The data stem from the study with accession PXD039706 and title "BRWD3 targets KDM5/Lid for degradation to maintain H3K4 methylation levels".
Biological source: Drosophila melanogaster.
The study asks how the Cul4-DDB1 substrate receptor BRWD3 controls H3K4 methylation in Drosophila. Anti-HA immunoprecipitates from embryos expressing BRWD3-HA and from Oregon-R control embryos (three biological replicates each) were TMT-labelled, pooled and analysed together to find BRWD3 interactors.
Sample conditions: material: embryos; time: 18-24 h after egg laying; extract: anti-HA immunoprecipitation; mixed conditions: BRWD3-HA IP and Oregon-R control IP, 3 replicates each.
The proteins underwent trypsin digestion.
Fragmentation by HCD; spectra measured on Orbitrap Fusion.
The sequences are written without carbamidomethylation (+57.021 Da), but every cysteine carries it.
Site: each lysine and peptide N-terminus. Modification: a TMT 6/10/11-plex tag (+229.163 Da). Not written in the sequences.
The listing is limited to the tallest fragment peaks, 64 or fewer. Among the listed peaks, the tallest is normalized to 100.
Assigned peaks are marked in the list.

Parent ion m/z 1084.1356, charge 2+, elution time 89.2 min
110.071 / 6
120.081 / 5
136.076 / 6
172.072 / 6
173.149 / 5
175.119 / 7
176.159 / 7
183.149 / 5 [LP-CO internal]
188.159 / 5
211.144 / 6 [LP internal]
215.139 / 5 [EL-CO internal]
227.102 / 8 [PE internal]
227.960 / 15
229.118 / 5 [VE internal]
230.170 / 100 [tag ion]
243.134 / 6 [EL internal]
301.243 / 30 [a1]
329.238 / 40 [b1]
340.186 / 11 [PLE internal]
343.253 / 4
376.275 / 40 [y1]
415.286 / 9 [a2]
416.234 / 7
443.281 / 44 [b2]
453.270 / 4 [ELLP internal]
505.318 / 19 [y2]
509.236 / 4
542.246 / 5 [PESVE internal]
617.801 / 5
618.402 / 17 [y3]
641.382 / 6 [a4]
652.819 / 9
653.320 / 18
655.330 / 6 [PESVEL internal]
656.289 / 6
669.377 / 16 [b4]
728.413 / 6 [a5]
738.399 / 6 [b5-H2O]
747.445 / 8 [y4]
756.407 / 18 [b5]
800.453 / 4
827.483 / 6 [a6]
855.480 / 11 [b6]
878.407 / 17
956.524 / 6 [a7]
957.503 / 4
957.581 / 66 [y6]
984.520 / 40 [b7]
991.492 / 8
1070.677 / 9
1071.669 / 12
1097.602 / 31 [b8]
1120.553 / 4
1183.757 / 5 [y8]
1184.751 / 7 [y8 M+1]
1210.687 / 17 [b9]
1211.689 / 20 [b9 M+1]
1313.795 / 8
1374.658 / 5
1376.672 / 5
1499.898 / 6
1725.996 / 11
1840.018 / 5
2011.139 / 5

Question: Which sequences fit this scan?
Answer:
#1 VNPESVELLPLEIEK, probability 99%

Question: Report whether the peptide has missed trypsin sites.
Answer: Missed cleavages: none.